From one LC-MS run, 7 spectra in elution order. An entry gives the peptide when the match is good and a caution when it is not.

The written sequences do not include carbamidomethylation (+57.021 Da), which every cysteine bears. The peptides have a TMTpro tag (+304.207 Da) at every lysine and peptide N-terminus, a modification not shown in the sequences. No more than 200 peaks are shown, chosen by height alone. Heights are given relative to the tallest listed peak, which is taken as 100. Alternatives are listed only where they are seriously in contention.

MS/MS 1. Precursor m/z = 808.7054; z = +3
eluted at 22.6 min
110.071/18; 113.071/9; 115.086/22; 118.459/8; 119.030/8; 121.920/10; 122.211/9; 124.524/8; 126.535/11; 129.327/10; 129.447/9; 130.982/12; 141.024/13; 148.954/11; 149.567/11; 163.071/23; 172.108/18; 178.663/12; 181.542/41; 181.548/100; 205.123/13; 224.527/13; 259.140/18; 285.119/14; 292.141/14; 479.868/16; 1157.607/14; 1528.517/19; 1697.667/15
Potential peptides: unidentified

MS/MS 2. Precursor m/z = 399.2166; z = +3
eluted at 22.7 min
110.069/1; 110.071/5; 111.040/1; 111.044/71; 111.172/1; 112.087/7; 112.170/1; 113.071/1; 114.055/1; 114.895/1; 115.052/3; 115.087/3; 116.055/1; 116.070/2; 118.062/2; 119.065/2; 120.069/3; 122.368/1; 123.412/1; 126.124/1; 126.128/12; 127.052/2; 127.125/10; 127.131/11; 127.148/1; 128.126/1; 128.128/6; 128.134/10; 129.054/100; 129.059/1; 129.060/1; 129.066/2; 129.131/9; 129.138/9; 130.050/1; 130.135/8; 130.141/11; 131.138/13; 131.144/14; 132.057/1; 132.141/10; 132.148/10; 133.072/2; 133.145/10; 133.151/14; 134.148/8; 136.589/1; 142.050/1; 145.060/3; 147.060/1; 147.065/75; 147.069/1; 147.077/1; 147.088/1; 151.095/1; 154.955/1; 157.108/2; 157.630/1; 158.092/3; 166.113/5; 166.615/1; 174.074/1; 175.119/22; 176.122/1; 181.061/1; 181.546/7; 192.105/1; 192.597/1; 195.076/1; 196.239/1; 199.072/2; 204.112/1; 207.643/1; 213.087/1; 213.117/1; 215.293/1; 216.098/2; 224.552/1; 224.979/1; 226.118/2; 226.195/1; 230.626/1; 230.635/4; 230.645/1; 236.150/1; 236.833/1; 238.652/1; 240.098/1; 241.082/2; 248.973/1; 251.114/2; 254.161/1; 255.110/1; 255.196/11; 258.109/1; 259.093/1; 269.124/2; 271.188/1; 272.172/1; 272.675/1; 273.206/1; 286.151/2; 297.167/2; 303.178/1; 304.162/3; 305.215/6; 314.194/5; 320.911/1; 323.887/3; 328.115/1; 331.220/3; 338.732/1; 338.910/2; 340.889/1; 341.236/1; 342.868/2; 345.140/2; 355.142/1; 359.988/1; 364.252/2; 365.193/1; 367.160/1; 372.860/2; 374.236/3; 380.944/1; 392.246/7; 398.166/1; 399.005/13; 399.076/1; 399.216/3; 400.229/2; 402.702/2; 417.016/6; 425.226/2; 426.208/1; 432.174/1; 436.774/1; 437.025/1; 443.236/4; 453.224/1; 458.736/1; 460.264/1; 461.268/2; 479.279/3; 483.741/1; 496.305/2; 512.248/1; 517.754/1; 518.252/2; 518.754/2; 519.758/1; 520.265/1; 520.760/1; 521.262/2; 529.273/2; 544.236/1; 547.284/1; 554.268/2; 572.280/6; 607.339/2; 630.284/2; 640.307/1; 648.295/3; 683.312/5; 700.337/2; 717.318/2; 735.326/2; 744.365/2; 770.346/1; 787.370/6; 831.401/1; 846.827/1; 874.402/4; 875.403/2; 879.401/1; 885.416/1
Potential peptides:
* SSQEERR, probability 85%
Mods: only the fixed ones
Share of listed intensity explained: 37%
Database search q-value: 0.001
Organism: Mus musculus
Peak annotations: 112.087: imm. R-NH3, 126.124: reporter, 126.128: reporter, 127.125: reporter, 127.131: reporter, 128.126: reporter, 128.128: reporter, 128.134: reporter, 129.131: reporter, 129.138: reporter, 130.135: reporter, 130.141: reporter, 131.138: reporter, 131.144: reporter, 132.141: reporter, 132.148: reporter, 133.145: reporter, 133.151: reporter, 134.148: reporter, 157.108: y1-H2O, 158.092: y1-NH3, 166.113: y2++, 166.615: y2++ M+1, 175.119: y1, 176.122: y1 M+1, 230.635: y3++, 286.151: y4-H2O++, 305.215: intact tag, 314.194: y2-NH3, 331.220: y2, 345.140: internal SQE, 364.252: a1, 392.246: b1, 399.216: prec+++, 402.702: y6++, 443.236: y3-NH3, 460.264: y3, 461.268: b2-H2O, 479.279: b2, 572.280: y4-NH3, 607.339: b3, 700.337: y5-NH3, 787.370: y6-NH3

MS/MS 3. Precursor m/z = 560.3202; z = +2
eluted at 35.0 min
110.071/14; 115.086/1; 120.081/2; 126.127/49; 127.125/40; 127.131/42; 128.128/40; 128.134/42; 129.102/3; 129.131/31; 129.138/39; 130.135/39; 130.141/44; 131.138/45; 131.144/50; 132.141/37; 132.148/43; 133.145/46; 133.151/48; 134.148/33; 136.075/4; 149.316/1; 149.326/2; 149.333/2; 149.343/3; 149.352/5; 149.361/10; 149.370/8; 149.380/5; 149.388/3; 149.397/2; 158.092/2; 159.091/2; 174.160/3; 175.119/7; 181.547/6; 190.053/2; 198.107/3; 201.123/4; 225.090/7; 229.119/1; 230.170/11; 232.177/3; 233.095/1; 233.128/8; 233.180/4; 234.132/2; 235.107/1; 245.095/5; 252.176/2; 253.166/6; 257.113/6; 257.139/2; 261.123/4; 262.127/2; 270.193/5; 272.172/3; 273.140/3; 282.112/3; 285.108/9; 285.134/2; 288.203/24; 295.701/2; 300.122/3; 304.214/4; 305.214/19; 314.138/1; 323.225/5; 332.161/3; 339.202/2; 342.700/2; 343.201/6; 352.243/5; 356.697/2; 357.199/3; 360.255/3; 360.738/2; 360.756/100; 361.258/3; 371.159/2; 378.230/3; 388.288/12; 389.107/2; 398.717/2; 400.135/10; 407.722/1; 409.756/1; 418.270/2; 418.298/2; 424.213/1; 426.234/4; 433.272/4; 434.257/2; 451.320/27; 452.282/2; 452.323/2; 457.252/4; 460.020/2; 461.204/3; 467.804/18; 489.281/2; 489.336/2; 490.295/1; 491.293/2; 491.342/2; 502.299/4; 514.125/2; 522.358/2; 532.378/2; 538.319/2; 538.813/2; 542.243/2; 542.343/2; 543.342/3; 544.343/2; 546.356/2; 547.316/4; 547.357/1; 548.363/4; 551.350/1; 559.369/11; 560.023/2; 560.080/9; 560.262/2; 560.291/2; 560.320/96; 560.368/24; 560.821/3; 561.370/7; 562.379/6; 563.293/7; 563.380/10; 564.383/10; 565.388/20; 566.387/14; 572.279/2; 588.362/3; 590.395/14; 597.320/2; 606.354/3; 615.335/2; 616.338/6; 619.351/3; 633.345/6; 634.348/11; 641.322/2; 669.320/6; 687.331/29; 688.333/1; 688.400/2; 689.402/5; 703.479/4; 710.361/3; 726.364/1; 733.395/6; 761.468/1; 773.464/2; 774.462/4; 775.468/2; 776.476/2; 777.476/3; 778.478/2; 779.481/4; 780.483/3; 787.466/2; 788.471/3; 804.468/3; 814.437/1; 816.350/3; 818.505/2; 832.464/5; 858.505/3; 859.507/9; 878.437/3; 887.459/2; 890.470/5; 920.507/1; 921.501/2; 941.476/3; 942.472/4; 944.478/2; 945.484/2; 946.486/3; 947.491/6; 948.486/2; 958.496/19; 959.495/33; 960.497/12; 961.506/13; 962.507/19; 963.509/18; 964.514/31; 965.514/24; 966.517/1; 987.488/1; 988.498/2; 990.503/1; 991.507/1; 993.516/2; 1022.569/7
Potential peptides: no reliable match

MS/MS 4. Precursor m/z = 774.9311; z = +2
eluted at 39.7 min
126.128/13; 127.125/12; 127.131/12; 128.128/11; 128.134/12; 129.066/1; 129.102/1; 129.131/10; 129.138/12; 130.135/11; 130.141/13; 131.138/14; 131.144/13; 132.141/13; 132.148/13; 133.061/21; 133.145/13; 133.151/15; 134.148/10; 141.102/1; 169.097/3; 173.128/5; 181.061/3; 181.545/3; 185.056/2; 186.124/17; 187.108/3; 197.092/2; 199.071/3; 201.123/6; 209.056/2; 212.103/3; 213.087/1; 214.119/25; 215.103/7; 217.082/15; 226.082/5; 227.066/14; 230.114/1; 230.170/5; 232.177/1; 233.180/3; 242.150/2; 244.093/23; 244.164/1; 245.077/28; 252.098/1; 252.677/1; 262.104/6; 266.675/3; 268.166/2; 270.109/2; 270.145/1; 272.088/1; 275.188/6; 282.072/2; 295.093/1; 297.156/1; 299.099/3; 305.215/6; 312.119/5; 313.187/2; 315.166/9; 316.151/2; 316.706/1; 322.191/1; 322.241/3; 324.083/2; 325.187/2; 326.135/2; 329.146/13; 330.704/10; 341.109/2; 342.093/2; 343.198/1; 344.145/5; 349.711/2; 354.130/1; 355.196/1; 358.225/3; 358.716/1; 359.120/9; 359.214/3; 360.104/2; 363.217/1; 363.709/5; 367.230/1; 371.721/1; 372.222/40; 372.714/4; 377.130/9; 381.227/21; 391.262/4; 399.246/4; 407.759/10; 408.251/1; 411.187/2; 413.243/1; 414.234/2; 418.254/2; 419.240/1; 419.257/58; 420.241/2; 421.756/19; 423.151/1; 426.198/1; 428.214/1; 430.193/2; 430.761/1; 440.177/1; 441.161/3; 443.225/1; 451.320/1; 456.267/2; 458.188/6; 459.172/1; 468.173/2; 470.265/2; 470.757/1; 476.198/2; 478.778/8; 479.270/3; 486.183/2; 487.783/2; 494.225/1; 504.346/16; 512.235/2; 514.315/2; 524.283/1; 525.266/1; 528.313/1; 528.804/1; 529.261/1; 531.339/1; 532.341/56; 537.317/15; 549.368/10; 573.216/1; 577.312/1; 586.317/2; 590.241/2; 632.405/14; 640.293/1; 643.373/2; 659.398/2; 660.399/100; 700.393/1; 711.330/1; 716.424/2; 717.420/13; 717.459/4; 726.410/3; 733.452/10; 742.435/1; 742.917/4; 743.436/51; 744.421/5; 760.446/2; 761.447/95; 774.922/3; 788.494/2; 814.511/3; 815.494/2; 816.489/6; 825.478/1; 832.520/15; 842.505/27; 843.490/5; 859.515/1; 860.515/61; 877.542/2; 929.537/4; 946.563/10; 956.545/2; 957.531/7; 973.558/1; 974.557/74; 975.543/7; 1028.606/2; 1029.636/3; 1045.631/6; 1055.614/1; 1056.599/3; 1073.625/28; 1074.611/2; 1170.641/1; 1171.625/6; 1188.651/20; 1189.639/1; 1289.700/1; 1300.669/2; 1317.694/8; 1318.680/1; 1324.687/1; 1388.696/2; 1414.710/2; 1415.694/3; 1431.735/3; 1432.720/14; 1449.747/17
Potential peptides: none found

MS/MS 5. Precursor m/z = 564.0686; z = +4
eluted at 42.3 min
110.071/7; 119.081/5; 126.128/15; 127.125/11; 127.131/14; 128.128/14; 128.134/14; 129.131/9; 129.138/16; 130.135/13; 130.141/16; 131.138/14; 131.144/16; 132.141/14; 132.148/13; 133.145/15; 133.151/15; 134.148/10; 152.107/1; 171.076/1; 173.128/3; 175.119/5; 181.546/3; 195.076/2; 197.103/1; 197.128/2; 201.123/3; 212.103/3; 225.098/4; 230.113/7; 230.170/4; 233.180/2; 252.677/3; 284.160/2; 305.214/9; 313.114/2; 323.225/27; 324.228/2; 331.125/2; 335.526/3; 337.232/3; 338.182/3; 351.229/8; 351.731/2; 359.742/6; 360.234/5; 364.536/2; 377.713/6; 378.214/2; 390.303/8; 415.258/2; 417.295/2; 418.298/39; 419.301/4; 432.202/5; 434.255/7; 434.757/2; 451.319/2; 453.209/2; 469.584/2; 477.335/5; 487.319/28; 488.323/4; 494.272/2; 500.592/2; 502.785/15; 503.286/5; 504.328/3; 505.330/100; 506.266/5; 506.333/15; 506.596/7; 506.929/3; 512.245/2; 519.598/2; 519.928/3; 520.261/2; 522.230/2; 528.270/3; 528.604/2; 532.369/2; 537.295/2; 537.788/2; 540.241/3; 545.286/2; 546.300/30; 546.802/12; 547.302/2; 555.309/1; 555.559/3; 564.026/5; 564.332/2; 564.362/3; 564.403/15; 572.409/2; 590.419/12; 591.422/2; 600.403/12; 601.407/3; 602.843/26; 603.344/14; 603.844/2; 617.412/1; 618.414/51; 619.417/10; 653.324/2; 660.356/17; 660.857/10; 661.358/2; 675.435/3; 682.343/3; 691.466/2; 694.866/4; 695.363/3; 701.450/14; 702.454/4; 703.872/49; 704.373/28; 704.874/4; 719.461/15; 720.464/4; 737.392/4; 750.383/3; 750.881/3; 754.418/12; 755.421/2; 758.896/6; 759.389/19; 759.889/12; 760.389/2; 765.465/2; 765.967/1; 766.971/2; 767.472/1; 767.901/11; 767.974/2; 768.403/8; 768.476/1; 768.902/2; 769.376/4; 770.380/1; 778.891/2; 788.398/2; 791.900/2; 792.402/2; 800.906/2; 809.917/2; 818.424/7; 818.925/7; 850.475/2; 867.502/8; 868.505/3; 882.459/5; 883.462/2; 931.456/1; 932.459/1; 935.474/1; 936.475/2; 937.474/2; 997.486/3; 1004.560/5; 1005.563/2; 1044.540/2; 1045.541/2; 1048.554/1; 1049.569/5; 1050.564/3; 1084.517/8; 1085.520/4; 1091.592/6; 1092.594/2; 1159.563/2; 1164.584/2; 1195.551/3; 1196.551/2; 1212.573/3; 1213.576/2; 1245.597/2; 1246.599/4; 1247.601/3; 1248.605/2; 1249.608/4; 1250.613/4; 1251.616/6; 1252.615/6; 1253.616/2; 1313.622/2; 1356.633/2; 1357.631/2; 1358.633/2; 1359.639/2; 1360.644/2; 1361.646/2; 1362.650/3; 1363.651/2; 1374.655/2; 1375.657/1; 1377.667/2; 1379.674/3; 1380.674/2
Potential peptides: no peptide assigned

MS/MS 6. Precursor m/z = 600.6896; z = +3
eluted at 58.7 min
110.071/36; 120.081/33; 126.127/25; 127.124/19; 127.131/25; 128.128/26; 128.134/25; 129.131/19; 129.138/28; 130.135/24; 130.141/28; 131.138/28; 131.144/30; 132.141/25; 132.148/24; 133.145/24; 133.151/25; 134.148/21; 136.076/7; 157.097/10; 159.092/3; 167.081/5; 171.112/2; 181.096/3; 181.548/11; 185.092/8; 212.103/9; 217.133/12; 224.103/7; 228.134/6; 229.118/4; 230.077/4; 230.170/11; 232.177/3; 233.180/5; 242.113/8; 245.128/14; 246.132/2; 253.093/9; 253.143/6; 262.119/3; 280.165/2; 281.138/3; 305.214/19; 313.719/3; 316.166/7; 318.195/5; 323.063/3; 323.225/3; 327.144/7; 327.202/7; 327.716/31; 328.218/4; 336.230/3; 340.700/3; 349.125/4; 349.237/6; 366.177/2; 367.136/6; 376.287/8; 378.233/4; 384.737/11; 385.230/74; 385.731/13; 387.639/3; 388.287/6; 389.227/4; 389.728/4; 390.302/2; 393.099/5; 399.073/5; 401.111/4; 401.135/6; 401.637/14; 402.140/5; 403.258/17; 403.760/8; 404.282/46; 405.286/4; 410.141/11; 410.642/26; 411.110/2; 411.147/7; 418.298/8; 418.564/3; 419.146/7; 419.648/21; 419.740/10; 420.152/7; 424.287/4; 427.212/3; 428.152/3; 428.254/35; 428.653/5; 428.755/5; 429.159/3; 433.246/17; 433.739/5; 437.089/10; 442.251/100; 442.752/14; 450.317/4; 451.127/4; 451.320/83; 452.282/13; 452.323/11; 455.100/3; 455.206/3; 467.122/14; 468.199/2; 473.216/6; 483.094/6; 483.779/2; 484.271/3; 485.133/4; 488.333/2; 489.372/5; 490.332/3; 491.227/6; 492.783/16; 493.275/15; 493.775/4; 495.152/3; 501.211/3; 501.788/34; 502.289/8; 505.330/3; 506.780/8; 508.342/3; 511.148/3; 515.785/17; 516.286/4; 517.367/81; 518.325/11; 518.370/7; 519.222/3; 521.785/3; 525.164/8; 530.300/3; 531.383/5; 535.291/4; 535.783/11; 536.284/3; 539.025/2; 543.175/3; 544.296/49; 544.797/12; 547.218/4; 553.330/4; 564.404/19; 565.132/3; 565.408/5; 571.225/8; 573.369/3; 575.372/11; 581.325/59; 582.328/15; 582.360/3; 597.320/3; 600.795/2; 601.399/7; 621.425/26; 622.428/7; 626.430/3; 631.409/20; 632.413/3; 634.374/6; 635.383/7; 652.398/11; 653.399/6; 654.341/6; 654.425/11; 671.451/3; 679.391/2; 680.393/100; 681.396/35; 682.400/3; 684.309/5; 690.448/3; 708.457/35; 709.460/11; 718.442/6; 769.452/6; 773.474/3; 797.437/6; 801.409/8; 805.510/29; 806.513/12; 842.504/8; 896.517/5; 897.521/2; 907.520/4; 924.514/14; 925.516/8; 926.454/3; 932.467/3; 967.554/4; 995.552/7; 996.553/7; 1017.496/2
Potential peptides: unknown

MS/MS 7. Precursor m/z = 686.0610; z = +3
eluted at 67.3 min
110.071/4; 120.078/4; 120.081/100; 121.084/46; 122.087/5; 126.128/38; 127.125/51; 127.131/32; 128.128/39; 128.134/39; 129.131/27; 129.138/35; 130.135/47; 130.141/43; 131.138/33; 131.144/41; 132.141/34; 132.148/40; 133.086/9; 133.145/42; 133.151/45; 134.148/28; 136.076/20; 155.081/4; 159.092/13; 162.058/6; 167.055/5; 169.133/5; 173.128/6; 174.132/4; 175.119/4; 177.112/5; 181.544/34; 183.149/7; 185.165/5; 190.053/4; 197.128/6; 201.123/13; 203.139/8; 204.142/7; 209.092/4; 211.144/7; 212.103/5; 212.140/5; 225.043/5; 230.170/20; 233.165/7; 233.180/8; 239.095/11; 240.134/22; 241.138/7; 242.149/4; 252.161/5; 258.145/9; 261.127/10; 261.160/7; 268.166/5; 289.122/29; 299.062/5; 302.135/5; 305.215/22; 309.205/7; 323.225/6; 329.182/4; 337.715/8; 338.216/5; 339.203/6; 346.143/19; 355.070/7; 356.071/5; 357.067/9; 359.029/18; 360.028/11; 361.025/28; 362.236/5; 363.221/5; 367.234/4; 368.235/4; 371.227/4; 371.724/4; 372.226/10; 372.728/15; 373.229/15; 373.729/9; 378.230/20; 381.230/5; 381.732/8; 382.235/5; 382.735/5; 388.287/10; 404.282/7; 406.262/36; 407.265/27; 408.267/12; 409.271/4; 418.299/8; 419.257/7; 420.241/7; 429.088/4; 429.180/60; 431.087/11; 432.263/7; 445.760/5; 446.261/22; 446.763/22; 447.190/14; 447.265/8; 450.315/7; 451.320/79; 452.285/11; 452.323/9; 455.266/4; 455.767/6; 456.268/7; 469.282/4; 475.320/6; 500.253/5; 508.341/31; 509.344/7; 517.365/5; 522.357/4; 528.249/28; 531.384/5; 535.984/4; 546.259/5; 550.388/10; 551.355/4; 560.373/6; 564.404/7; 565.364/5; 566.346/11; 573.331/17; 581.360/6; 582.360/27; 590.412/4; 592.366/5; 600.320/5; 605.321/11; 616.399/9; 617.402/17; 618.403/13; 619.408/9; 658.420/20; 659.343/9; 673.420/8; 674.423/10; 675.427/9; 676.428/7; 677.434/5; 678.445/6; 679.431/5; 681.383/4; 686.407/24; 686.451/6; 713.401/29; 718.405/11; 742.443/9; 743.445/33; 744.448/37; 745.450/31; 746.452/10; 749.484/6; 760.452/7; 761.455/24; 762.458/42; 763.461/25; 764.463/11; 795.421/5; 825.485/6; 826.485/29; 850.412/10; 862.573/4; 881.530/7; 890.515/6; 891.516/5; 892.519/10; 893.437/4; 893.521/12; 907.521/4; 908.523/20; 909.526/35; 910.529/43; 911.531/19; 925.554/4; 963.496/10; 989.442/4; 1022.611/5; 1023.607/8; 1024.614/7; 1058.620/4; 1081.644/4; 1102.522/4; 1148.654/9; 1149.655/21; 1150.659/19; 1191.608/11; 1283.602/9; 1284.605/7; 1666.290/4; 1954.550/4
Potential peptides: no reliable match

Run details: Sampled organism(s): Mus musculus. Cryopulverized cerebellum lysed by sonication, DTT/CAA, SP3 cleanup and on-bead Trypsin/LysC digestion; TMTpro labeling and high pH reverse phase fractionation; EASY-nLC 1200, 50 cm EASY-Spray column, Orbitrap Eclipse with MS2, SPS-MS3 or RTS-MS3 acquisition. Experimental condition: material: cerebellum; tmt mix: wild type and Fmr1 knockout. The peptides result from digestion with trypsin. Instrument: Orbitrap Eclipse (fragmentation by HCD).